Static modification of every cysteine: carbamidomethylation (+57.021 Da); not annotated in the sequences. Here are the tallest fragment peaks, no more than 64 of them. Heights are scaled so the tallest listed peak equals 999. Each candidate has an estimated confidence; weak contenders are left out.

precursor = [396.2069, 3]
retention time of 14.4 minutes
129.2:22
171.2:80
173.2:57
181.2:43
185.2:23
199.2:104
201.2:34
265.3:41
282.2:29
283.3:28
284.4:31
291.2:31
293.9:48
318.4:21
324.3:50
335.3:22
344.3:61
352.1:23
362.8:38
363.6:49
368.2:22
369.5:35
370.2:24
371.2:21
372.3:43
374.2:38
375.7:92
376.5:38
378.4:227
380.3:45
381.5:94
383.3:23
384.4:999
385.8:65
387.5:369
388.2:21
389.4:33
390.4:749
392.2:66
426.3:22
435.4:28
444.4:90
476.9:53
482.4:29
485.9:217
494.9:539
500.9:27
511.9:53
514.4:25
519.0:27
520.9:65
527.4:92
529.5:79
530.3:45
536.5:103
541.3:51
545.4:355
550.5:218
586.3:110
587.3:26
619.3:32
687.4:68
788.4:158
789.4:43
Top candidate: PTTVTTGHTGSK
Confidence in the match: 99%
Molecular formula: C49H83N15O19 | Monoisotopic mass: 1185.5990 Da | Explained intensity: 46% | Precursor neutral mass: 1185.599 Da | Order taken from the database: G7-H8, G10-K12
Annotation: p-18^3 at 390.4, y10^2 at 494.9, y11^2 at 545.4, y10-18^2 at 485.9, y8 at 788.4, y6 at 586.3, b2 at 199.2, y11-18^2 at 536.5, y9^2 at 444.4, a2 at 171.2, y7 at 687.4, y4 at 392.2, y7^2 at 344.3, y8 iso1 at 789.4, b2-18 at 181.2, y4-18 at 374.2, y3 at 291.2, b3-18 at 282.2, y6 iso1 at 587.3

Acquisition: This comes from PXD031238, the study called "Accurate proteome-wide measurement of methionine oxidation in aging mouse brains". The sample originates from Mus musculus. Conditions of this sample: strain: C57BL/6; material: brain cortex. Digestion of the proteins employed trypsin. The instrument was Orbitrap Fusion Lumos, and the fragmentation method was CID. Fragment tolerance: 0.5 m/z.